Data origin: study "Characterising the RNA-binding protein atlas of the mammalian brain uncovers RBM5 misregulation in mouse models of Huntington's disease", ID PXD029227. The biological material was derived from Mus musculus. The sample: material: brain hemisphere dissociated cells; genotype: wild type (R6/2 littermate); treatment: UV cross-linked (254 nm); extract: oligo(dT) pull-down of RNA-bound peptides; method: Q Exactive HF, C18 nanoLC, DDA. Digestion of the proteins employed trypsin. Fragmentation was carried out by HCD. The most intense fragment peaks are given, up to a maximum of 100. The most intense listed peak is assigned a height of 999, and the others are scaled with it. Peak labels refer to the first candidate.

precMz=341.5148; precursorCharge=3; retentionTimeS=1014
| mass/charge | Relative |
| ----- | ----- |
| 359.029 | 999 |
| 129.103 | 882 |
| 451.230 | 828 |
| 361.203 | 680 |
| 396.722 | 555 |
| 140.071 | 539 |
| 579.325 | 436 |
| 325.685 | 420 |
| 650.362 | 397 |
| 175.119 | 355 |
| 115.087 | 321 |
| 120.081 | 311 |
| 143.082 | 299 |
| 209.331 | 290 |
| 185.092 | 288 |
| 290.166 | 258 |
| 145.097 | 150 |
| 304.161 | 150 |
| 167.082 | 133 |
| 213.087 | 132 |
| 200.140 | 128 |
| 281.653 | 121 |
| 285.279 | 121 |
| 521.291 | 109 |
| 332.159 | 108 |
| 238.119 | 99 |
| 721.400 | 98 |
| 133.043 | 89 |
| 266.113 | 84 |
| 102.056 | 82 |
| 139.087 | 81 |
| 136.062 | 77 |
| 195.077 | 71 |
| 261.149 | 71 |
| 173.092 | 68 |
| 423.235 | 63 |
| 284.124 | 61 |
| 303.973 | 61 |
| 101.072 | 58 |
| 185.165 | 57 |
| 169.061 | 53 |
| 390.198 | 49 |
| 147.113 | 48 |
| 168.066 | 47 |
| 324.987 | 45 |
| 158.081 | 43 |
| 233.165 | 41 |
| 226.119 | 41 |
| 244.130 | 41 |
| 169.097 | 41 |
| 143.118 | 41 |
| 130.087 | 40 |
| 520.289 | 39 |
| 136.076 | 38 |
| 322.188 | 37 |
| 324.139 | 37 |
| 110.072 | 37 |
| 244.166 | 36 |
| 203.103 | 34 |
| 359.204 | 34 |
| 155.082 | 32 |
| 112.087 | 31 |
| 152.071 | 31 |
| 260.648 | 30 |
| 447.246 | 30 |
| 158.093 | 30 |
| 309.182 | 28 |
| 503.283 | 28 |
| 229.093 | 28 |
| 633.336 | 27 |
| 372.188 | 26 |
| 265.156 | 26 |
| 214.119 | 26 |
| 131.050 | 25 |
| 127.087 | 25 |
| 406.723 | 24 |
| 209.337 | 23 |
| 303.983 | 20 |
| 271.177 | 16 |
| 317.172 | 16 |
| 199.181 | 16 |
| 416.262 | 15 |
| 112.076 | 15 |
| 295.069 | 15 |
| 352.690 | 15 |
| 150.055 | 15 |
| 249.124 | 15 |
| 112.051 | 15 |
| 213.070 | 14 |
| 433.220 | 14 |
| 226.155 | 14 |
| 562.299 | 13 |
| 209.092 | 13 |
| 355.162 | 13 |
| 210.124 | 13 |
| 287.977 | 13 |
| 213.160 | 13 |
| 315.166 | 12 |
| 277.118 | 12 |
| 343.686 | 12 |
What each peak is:
y1 175.119
y2 304.161
y3 451.230
y3++ 226.119
y4 579.325
y4++ 290.166
y5 650.362
y5++ 325.685
y6 721.400
y6++ 361.203
y7++ 396.722
y8++ 447.246
y1-NH3 158.093
y3-H2O 433.220
y4-NH3 562.299
y4-NH3++ 281.653
y5-NH3 633.336
y5-NH3++ 317.172
y6-NH3++ 352.690
b2-H2O 213.087
b3-H2O 284.124
b4-H2O 355.162
a1 102.056
a2 203.103
AA-CO internal 115.087
AA internal 143.082
TA-CO internal 145.097
TA-H2O internal 155.082
TA internal 173.092
AK internal 200.140
AAA internal 214.119
TAA internal 244.130
FE-CO internal 249.124
AAK internal 271.177
FE internal 277.118
TAAA internal 315.166
Imm-R-NH3 112.087
Imm-F 120.081
First choice: ETAAAKFER [0.99]
Molecular formula: C44H71N13O15
Monoisotopic mass: 1021.5193 Da
Order not shown by the fragments: none